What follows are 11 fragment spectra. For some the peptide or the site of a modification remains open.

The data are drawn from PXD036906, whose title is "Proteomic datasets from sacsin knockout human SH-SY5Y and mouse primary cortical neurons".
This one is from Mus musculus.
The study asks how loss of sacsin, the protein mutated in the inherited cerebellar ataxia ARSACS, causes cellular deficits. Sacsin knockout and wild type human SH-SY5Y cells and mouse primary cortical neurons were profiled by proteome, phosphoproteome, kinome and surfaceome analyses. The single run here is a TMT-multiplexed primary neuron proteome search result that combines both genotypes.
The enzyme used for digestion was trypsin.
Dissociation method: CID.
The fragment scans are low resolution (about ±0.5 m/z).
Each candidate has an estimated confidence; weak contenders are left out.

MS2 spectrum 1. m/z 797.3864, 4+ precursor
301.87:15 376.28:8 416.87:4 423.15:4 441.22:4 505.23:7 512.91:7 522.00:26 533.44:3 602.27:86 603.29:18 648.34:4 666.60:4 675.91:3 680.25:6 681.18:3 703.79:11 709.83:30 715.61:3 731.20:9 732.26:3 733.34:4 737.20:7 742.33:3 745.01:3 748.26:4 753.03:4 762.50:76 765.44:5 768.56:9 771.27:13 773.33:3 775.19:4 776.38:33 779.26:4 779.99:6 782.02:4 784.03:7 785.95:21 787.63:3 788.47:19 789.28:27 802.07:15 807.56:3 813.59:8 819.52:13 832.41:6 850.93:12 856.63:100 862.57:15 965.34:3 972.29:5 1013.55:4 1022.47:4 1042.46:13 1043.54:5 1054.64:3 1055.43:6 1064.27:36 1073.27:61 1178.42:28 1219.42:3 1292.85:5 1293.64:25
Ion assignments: 376.28 -> y1 +K(tmt), 505.23 -> y2 +E, 602.27 -> y3 +P, 301.87 -> y3++, 731.20 -> y4 +E, 832.41 -> y5 +T, 1042.46 -> y7 +PL, 522.00 -> y7++, 680.25 -> b10++, 737.20 -> b11++ +N, 802.07 -> b12++ +E, 1022.47 -> b16++, 1073.27 -> b17++ +T, 1178.42 -> b19++ +PL, 533.44 -> b8-H3PO4++, 753.03 -> b12-H3PO4++, 1064.27 -> b17-H2O++ or b17-NH3++, 603.29 -> y3 M+1, 732.26 -> y4 M+1, 1043.54 -> y7 M+1
Assignment: (tmt)-ITNHEDGS(ph)PVNEPNETTPLTEPEK(tmt) 95%; alternatively (tmt)-IT(ph)NHEDGSPVNEPNETTPLTEPEK(tmt) 5%
Mods: a TMT 6/10/11-plex tag on the N-terminus, phosphorylation on S8 and a TMT 6/10/11-plex tag on K24
Chemical formula: C127[13C]8H215N32[15N]2O52P
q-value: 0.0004
Source protein: Neural cell adhesion molecule 2 (Ncam2, O35136)

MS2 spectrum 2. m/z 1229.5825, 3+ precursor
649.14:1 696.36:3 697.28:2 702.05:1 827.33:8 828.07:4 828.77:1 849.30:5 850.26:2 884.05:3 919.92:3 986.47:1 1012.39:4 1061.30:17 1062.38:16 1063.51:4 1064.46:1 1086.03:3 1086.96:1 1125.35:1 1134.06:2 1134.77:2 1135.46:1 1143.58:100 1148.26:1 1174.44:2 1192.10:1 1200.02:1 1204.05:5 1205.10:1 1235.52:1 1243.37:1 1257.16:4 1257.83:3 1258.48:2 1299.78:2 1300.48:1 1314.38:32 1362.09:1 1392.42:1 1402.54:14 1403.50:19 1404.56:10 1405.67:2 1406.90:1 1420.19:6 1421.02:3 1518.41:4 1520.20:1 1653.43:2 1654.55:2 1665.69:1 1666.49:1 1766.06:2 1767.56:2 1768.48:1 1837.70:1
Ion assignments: 849.30 -> y5, 1061.30 -> y7 +PD, 1174.44 -> y8 +I, 1402.54 -> y10 +PM, 696.36 -> b8++, 827.33 -> b10++ +FD, 884.05 -> b11++ +I, 1012.39 -> b14++ +AGQ, 1257.16 -> b18++, 1134.06 -> b16-H2O++, 850.26 -> y5 M+1
Assignment: (tmt)-YREFYQC(cam)DFDIAGQFDPMIPDAEC(cam)LK(tmt) 90%
Mods: a TMT 6/10/11-plex tag on the N-terminus, carbamidomethylation on C7, carbamidomethylation on C24 and a TMT 6/10/11-plex tag on K26
Chemical formula: C160[13C]8H246N36[15N]2O49S3
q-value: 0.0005
Source protein: Histidine--tRNA ligase, cytoplasmic (Hars1, Q61035)

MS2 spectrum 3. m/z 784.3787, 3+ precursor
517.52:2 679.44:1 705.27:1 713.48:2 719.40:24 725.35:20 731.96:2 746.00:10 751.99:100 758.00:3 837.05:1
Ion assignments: 758.00 -> y13++, 751.99 -> p-H3PO4+++
Assignment: (tmt)-GGT(ph)PAGSTRGS(ph)PTRPNPPVR 25%; alternatively (tmt)-GGTPAGS(ph)TRGS(ph)PTRPNPPVR 10%; alternatively (tmt)-GGT(ph)PAGS(ph)TRGSPTRPNPPVR 5%; alternatively (tmt)-GGTPAGST(ph)RGS(ph)PTRPNPPVR 5%; alternatively anything else 55%

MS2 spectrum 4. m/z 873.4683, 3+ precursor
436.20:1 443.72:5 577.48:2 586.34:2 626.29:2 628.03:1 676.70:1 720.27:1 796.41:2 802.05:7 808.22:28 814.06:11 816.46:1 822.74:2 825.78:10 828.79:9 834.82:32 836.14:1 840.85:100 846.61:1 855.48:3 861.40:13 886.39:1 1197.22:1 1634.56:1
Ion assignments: 443.72 -> y6++, 626.29 -> y9++ +PTS(ph), 825.78 -> y13++, 840.85 -> p-H3PO4+++
Assignment: (tmt)-SK(tmt)QS(ph)PISTPTS(ph)PGSLRK(tmt) 50%; alternatively (tmt)-SK(tmt)QS(ph)PIST(ph)PTSPGSLRK(tmt) 15%; alternatively (tmt)-S(ph)K(tmt)QSPISTPTS(ph)PGSLRK(tmt) 10%; alternatively anything else 25%

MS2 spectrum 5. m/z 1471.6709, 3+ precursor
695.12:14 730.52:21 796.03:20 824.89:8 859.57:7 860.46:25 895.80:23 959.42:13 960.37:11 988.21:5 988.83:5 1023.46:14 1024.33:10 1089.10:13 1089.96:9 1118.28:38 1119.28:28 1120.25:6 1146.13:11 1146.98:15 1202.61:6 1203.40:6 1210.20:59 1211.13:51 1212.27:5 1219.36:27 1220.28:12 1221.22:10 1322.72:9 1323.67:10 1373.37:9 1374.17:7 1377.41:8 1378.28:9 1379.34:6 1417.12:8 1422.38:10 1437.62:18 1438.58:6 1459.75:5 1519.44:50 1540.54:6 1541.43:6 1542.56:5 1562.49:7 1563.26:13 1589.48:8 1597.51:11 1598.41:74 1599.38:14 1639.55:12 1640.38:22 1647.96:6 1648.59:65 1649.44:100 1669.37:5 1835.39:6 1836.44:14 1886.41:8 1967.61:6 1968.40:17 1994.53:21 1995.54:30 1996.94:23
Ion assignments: 1118.28 -> y9, 1219.36 -> y10 +T, 1377.41 -> y12 +SA, 1540.54 -> y13 +Y, 1994.53 -> y17, 1203.40 -> b9, 695.12 -> b11++ +NA, 1459.75 -> b12 +A, 730.52 -> b12++, 796.03 -> b13++ +M, 895.80 -> b16++ +GAA, 959.42 -> b17++ +Q, 988.21 -> b18++ +G, 1023.46 -> b19++ +A, 1089.10 -> b20++ +M, 1146.13 -> b21++ +N, 1210.20 -> b22++ +Q, 1322.72 -> b24++ +PQ, 1373.37 -> b25++ +T, 1437.62 -> b26++ +Q, 1597.51 -> b29++ +YSA, 1648.59 -> b30++ +T, 1835.39 -> b33++ +PNY, 1967.61 -> b35++ +TY, 1639.55 -> b30-H2O++ or b30-NH3++, 1119.28 -> y9 M+1, 1220.28 -> y10 M+1, 1541.43 -> y13 M+1, 1995.54 -> y17 M+1
Assignment: (tmt)-NPHVQQAAQNAAMGAAQGAMNQPQTQYSATPNYTYSNEM 99%
Mods: a TMT 6/10/11-plex tag on the N-terminus
Chemical formula: C182[13C]4H283N54[15N]O64S3
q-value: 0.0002
Source protein: Secretory carrier-associated membrane protein 5 (Scamp5, Q9JKD3)

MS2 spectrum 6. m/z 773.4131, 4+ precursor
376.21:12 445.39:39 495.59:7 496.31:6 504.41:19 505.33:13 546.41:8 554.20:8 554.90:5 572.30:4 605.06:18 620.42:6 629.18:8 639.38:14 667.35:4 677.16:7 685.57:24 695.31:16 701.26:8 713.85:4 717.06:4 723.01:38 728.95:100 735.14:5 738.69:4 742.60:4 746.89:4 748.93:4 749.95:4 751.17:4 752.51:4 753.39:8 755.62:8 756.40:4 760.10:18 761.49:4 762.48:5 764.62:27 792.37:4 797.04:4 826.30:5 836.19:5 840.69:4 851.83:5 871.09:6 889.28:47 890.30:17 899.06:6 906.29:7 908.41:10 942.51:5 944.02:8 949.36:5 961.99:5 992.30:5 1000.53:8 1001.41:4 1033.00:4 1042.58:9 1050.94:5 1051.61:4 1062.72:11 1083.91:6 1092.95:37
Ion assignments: 376.21 -> y1 +K(tmt), 620.42 -> y3 +DE, 792.37 -> y5 +DG, 889.28 -> y6 +P, 546.41 -> y8++ +TT, 572.30 -> b3 +(tmt)-ENV, 685.57 -> b4 +I, 605.06 -> b9++, 944.02 -> b15++, 1092.95 -> b18-H2O++, 445.39 -> a2 or y6++, 890.30 -> y6 M+1
Assignment: (tmt)-ENVIPLLVTSNSDQFLTTPDGDEK(tmt) 90%
Mods: a TMT 6/10/11-plex tag on the N-terminus and a TMT 6/10/11-plex tag on K24
Chemical formula: C130[13C]8H222N30[15N]2O47
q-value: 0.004
Source protein: Transmembrane anterior posterior transformation protein 1 (Tapt1, Q4VBD2)

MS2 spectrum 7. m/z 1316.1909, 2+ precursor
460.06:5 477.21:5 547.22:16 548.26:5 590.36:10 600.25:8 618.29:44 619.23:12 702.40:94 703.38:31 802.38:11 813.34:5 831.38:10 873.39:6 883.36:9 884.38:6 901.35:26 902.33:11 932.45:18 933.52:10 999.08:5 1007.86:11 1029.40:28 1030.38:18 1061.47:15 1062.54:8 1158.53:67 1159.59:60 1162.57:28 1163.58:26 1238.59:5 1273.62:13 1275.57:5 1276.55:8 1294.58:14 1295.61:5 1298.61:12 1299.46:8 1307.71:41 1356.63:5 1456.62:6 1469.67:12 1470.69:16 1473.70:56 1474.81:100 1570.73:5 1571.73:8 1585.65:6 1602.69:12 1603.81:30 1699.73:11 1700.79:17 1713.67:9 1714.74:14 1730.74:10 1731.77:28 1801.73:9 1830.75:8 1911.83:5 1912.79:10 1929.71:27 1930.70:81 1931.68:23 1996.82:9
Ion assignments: 477.21 -> y2 +TK(tmt), 702.40 -> y4 +PQ, 831.38 -> y5 +E, 932.45 -> y6 +T, 1061.47 -> y7 +E, 1162.57 -> y8 +T, 1275.57 -> y9 +L, 1473.70 -> y11 +PT, 1602.69 -> y12 +E, 1730.74 -> y13 +Q, 460.06 -> b2 +(tmt)-ET, 547.22 -> b3 +S, 618.29 -> b4 +A, 802.38 -> b6 +PS, 901.35 -> b7 +V, 1029.40 -> b8 +Q, 1158.53 -> b9 +E, 1356.63 -> b11 +PT, 1469.67 -> b12 +L, 1570.73 -> b13 +T, 1699.73 -> b14 +E, 813.34 -> y5-H2O, 1456.62 -> y11-NH3, 1585.65 -> y12-NH3, 600.25 -> b4-H2O, 883.36 -> b7-H2O, 1238.59 -> b10-NH3, 1911.83 -> b16-H2O, 1912.79 -> b16-NH3, 590.36 -> a4, 873.39 -> a7, 548.26 -> b3 M+1, 619.23 -> b4 M+1, 703.38 -> y4 M+1, 902.33 -> b7 M+1, 933.52 -> y6 M+1, 1030.38 -> b8 M+1, 1062.54 -> y7 M+1, 1159.59 -> b9 M+1, 1163.58 -> y8 M+1
Assignment: (tmt)-ETSAPSVQEPTLTETEPQTK(tmt) 99%
Mods: a TMT 6/10/11-plex tag on the N-terminus and a TMT 6/10/11-plex tag on K20
Chemical formula: C107[13C]8H189N25[15N]2O42
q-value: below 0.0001
Source protein: Microtubule-associated protein 2 (Map2, P20357)

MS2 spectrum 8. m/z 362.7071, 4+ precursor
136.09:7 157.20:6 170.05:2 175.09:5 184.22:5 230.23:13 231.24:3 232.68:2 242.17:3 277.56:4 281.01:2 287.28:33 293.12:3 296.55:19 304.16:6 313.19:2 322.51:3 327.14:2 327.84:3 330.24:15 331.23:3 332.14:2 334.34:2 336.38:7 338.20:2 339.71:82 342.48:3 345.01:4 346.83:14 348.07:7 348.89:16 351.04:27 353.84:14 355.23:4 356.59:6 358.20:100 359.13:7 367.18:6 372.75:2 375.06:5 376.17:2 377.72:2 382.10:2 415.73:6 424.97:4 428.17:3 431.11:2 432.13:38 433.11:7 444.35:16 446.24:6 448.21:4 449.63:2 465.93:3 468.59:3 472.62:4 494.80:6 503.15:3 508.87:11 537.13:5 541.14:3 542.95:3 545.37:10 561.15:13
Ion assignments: 175.09 -> y1 +R, 304.16 -> y2 +E, 375.06 -> y3 +A, 432.13 -> y4 +G, 561.15 -> y5 +E, 367.18 -> b1 +(tmt)-H, 444.35 -> b3++ +K(tmt)Y, 508.87 -> b4++ +E, 339.71 -> b4+++, 353.84 -> y6-H2O++ or b2-H2O++, 358.20 -> p-H2O++++, 136.09 -> Y immonium, 433.11 -> y4 M+1
Assignment: (tmt)-HK(tmt)YEGAER 98%
Mods: a TMT 6/10/11-plex tag on the N-terminus and a TMT 6/10/11-plex tag on K2
Chemical formula: C58[13C]8H104N16[15N]2O18
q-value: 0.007

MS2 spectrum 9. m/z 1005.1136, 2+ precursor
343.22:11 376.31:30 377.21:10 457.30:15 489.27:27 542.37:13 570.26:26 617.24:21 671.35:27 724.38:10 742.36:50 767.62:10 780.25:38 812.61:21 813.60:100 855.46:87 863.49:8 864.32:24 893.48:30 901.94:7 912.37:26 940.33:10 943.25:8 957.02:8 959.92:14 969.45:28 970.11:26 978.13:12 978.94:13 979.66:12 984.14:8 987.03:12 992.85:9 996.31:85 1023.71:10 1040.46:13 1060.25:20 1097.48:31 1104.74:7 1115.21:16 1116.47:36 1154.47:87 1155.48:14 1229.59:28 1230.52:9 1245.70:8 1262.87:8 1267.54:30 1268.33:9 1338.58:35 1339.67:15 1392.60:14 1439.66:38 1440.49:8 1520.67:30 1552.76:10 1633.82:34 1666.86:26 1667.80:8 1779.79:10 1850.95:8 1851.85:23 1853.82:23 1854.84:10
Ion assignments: 376.31 -> y1 +K(tmt), 489.27 -> y2 +L, 617.24 -> y3 +Q, 780.25 -> y4 +Y, 893.48 -> y5 +L, 1040.46 -> y6 +F, 1097.48 -> y7 +G, 1154.47 -> y8 +G, 1267.54 -> y9 +L, 1338.58 -> y10 +A, 1439.66 -> y11 +T, 1552.76 -> y12 +L, 1666.86 -> y13 +N, 343.22 -> b1 +(tmt)-L, 457.30 -> b2 +N, 570.26 -> b3 +L, 671.35 -> b4 +T, 742.36 -> b5 +A, 855.46 -> b6 +L, 912.37 -> b7 +G, 969.45 -> b8 +G, 1116.47 -> b9 +F, 1229.59 -> b10 +L, 1392.60 -> b11 +Y, 1520.67 -> b12 +Q, 1633.82 -> b13 +L, 724.38 -> b5-H2O, 542.37 -> a3, 996.31 -> p-H2O++, 377.21 -> y1 M+1, 1155.48 -> y8 M+1, 1230.52 -> b10 M+1, 1339.67 -> y10 M+1, 1440.49 -> y11 M+1, 1667.80 -> y13 M+1
Assignment: (tmt)-LNLTALGGFLYQLK(tmt) 99%
Mods: a TMT 6/10/11-plex tag on the N-terminus and a TMT 6/10/11-plex tag on K14
Chemical formula: C90[13C]8H159N19[15N]2O23
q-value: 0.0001
Source protein: Brefeldin A-inhibited guanine nucleotide-exchange protein 3 (Arfgef3, Q3UGY8)

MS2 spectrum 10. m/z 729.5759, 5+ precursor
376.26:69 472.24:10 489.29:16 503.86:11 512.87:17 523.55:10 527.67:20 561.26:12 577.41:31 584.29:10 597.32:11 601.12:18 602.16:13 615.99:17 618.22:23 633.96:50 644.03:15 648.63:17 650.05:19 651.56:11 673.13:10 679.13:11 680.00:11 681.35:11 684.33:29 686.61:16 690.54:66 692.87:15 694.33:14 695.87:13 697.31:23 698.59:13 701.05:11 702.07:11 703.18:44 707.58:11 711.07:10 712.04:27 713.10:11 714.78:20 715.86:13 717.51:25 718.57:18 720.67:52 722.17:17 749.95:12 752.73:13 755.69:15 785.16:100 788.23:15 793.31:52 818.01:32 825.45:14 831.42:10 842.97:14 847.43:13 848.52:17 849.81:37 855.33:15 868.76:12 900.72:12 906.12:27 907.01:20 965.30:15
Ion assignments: 376.26 -> y1 +K(tmt), 561.26 -> y3 +NA, 618.22 -> y4 +G, 717.51 -> y5 +V, 785.16 -> y13++, 472.24 -> b2 +(tmt)-EI, 684.33 -> b4 +PD, 577.41 -> b9++, 633.96 -> b10++ +L, 690.54 -> b11++ +L
Assignment: (tmt)-EIPDPDGAELLC(cam)C(cam)TFQPVNNNLTVVGNAK(tmt) 90%
Mods: a TMT 6/10/11-plex tag on the N-terminus, carbamidomethylation on C12, carbamidomethylation on C13 and a TMT 6/10/11-plex tag on K29
Chemical formula: C152[13C]8H257N39[15N]2O51S2
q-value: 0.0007
Source protein: WD repeat-containing protein 13 (Wdr13, Q91V09)

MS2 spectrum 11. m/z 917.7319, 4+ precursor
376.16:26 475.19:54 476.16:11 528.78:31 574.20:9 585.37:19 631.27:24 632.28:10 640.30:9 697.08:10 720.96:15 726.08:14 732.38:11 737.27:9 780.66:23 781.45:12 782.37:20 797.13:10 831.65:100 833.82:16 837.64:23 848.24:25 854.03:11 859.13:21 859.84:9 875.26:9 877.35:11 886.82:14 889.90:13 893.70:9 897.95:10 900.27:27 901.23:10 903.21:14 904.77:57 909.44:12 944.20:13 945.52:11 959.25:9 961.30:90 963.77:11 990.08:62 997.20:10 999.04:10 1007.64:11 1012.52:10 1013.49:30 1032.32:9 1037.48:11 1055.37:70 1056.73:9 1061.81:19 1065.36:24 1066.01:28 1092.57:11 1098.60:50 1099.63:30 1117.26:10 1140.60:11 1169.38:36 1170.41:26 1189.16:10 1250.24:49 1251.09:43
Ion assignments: 376.16 -> y1 +K(tmt), 475.19 -> y2 +V, 574.20 -> y3 +V, 631.27 -> y4 +G, 1250.24 -> y21++, 528.78 -> b7++, 1169.38 -> b8 +I, 1055.37 -> b17++, 1098.60 -> b18++ +S, 476.16 -> y2 M+1, 632.28 -> y4 M+1, 1170.41 -> b8 M+1
Assignment: (tmt)-DILLC(cam)DPIPLDTEVTALSEDEYFSAGVVK(tmt) 90%
Mods: a TMT 6/10/11-plex tag on the N-terminus, carbamidomethylation on C5 and a TMT 6/10/11-plex tag on K29
Chemical formula: C159[13C]8H265N33[15N]2O54S
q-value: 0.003